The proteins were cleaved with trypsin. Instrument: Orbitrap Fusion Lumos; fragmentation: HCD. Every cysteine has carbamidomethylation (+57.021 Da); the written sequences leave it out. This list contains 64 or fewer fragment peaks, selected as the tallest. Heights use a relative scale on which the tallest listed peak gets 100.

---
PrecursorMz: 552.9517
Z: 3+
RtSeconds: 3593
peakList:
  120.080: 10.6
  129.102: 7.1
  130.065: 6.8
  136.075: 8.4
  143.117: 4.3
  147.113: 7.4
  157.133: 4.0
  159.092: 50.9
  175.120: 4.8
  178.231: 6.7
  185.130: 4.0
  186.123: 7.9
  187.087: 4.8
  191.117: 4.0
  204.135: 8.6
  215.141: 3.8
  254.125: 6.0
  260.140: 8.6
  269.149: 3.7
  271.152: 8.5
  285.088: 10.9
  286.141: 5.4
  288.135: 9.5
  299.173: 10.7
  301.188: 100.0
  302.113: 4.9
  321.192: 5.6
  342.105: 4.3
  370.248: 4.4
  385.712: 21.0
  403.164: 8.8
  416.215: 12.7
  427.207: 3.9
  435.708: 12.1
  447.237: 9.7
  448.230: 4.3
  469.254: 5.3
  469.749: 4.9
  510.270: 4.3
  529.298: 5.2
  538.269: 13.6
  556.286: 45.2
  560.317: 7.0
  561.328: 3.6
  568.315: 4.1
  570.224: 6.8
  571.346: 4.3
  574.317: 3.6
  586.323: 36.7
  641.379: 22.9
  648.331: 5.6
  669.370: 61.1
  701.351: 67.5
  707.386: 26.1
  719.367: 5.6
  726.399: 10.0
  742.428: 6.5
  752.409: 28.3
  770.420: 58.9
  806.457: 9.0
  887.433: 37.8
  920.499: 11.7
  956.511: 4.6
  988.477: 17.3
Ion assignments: y1-H2O+ (129.102), y1+ (147.113), W immonium (159.092), y2-H2O+ (186.123), y2+ (204.135), internal IT (215.141), b2-NH3+ (254.125), internal TW-CO (260.140), b2+ (271.152), internal PTS (286.141), internal TW (288.135), y3+ (301.188), internal WD (302.113), b7++ (385.712), internal TWD (403.164), y4+ (416.215), y8-NH3++ (435.708), b4+ (469.254), b8-H2O++ (469.749), y5+ (529.298), b5-H2O+ (538.269), b5+ (556.286), y6-H2O+ (568.315), y6+ (586.323), a6+ (641.379), b6+ (669.370), y7+ (701.351), a7+ (742.428), b7-H2O+ (752.409), b7+ (770.420), y8+ (887.433), y9+ (988.477)
Best candidate: NRPTSITWDGLDPGK, 99%
Formula: C72H113N21O24; Calculated monoisotopic mass: 1655.8267 Da; Intensity explained: 76%; Observed mass: 1655.833 Da